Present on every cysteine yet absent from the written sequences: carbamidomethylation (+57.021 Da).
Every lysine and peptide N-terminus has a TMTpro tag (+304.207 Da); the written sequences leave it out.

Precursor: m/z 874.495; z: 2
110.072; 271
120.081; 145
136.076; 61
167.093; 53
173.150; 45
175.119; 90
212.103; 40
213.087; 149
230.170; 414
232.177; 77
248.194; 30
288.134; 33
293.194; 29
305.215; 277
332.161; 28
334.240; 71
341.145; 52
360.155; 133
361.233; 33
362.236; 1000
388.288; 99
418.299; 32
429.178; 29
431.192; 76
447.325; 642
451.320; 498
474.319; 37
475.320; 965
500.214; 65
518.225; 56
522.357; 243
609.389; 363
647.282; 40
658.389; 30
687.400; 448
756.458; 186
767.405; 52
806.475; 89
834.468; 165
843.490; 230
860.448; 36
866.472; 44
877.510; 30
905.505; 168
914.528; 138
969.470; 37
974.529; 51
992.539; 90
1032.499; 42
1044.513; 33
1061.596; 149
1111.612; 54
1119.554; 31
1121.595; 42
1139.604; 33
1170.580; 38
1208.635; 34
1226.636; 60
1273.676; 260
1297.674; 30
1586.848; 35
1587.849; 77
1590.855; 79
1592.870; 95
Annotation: 362.236 b1, 475.320 b2, 447.325 a2, 451.320 y1, 687.400 b4, 609.389 y3, 305.215 cleaved tag, 1273.676 y9, 522.357 y2, 843.490 y5, 756.458 y4, 905.505 b6, 834.468 b5, 213.087 int PD, 1061.596 y7, 120.081 imm(F), 914.528 y6, 360.155 int PDF, 992.539 b7, 806.475 a5, 431.192 int PDFA, 334.240 a1, 1226.636 b9, 518.225 int PDFAS, 1111.612 a8, 974.529 b7-H2O, 1121.595 b8-H2O, 1208.635 b9-H2O, 1139.604 b8, 1297.674 b10, 877.510 a6
Peptide matches: {"GLPDFASFSAK": 0.99}
Modifications: only the fixed ones
Molecular formula: C69[13C]14H128N14[15N]4O22
Monoisotopic mass: 1746.9802 Da
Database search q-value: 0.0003
Protein match: Peroxisomal 2,4-dienoyl-CoA reductase [(3E)-enoyl-CoA-producing] (DECR2, Q9NUI1)
Location: 281-291
Organism: Homo sapiens
Observed mass: 1746.975 Da

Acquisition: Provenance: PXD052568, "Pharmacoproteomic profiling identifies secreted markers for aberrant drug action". This one is from Homo sapiens. Experimental condition: strain: HepaRG. Cleavage enzyme: trypsin.